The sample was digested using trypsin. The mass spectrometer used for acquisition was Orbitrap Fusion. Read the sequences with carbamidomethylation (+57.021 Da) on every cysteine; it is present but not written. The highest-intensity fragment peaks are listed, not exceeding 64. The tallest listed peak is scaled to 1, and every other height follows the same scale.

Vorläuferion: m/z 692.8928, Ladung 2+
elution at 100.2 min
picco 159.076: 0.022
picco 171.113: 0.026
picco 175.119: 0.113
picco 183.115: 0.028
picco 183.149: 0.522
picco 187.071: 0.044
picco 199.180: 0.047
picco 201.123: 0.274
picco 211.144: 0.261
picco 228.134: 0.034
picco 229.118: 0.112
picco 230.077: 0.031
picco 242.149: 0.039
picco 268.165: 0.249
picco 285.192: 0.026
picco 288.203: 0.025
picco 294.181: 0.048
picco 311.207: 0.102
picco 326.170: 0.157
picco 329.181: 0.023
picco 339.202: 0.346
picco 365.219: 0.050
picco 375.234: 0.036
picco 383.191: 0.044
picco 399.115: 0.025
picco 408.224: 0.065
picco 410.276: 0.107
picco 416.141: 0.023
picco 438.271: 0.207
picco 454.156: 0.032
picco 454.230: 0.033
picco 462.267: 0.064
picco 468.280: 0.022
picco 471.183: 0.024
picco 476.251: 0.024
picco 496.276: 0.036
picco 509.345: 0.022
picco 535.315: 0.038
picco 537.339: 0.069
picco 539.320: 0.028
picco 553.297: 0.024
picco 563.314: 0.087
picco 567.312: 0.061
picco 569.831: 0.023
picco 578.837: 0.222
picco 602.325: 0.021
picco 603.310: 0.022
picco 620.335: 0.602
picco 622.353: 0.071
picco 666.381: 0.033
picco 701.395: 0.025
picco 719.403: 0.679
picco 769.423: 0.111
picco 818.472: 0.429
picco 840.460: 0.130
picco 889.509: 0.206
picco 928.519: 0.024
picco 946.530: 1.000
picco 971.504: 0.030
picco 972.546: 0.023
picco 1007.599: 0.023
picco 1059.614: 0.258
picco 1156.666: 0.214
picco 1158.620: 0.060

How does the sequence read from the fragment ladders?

A precursor at m/z 692.8928 with charge 2+ means a neutral mass of 1383.771 Da.

y ions in order from the C-terminus, measured from water plus a proton (19.018):
y1 175.119: +156.101 = R
y2 288.203: +113.084 = L/I
y3 375.234: +87.031 = S
y4 462.267: +87.033 = S
y5 563.314: +101.047 = T
y6 620.335: +57.021 = G
y7 719.403: +99.068 = V
y8 818.472: +99.069 = V
y9 889.509: +71.037 = A
y10 946.530: +57.021 = G
y11 1059.614: +113.084 = L/I
y12 1156.666: +97.052 = P
Whole peptide (MH+) minus the last y ion: 228.11 = perhaps D + L/I, or E + V, or M + P (order unknown)

b series, read from the N-terminus, beginning at a proton (1.007):
b2 229.118: +228.111 = perhaps D + L/I, or E + V, or M + P (order unknown)
b3 326.170: +97.052 = P
b5 496.276: +170.106 = perhaps A + V, or G + L/I (order unknown)
b6 567.312: +71.036 = A
b7 666.381: +99.069 = V

Putting the steps together: <228.111>PLGAVVGTSSLR. This is not a full sequence. L stands for leucine or isoleucine, which have the same mass.

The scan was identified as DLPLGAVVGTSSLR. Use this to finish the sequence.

Gap 228.111 -> DL (228.111)
The whole peptide comes to 1383.772 Da, against 1383.771 measured.

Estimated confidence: 99%
Peak identities:
int GT 159.076
int LG 171.113
y(1) 175.119
int LP-CO 183.149
a(2) 201.123
int LP 211.144
int GAV 228.134
b(2) 229.118
int LGA 242.149
int PLG 268.165
y(2) 288.203
b(3) 326.170
int PLGA 339.202
y(3) 375.234
int PLGAV 438.271
y(4) 462.267
a(5) 468.280
b(5) 496.276
int PLGAVV 537.339
a(6) 539.320
y(5) 563.314
b(6) 567.312
y(12)-H2O 2+ 569.831
y(12) 2+ 578.837
y(6)-H2O 602.325
y(6)-NH3 603.310
y(6) 620.335
b(7) 666.381
y(7)-H2O 701.395
y(7) 719.403
y(8) 818.472
y(9) 889.509
y(10)-H2O 928.519
y(10) 946.530
y(11) 1059.614
y(12) 1156.666
Looks chimeric with: ADDNMAFSGLAFK (2+, m/z 693.82): b(2) 187.071, y(2) 294.181, y(3) 365.219, b(4) 416.141, y(6) 622.353, y(7) 769.423, y(8) 840.460, y(9) 971.504